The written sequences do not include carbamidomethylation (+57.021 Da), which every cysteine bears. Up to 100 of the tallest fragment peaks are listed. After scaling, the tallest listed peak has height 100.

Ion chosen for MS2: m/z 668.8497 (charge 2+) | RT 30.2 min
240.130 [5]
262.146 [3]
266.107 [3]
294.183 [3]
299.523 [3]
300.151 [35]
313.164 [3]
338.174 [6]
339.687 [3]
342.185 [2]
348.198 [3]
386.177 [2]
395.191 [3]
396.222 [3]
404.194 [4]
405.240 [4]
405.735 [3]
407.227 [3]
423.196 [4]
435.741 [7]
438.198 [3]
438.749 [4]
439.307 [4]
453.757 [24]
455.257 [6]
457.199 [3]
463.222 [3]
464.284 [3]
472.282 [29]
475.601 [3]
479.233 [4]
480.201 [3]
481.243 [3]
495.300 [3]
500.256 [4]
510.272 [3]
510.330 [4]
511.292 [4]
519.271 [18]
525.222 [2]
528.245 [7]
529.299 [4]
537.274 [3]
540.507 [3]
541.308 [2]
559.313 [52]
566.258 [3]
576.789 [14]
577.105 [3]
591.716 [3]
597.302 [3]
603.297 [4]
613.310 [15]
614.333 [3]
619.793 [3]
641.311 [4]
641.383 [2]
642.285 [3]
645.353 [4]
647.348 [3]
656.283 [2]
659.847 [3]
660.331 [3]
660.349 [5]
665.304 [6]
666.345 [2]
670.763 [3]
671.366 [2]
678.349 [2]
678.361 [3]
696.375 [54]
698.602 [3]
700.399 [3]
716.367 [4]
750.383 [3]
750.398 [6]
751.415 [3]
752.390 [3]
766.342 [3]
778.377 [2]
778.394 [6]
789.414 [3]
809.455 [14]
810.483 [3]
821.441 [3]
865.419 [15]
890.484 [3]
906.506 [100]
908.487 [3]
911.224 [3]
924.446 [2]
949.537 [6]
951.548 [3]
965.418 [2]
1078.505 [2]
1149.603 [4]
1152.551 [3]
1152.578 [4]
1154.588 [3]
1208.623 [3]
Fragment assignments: 262.15: y2 | 472.28: y4 | 559.31: y5 | 696.38: y6 | 809.46: y7 | 405.24: y7(2+) | 906.51: y8 | 453.76: y8(2+) | 519.27: y9(2+) | 1152.58: y10 | 576.79: y10(2+) | 300.15: b3 | 528.25: b5 | 778.39: b7 | 865.42: b8 | 455.26: y4-NH3 | 541.31: y5-H2O | 678.36: y6-H2O | 339.69: y6-H2O(2+) | 396.22: y7-H2O(2+) | 510.27: y9-H2O(2+) | 603.30: y11-H2O(2+) | 659.85: parent-H2O(2+) | 660.35: parent-NH3(2+) | 348.20: PLH internal
Best candidate: IADMPLHSPLSR
Probability: 99%
Alternative assignments: n/a
Monoisotopic mass: 1335.6969 Da
Precursor error: -9.0 ppm
Matched intensity: 62%
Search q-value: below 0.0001
Observed mass: 1335.685 Da
Stretches of unproven order: I1-A2, P9-L10, S11-R12

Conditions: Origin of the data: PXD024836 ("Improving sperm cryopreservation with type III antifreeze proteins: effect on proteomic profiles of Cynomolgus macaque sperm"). Experimental condition: organism: Macaca fascicularis; material: sperm. Cleavage enzyme: trypsin. Acquired on timsTOF Pro.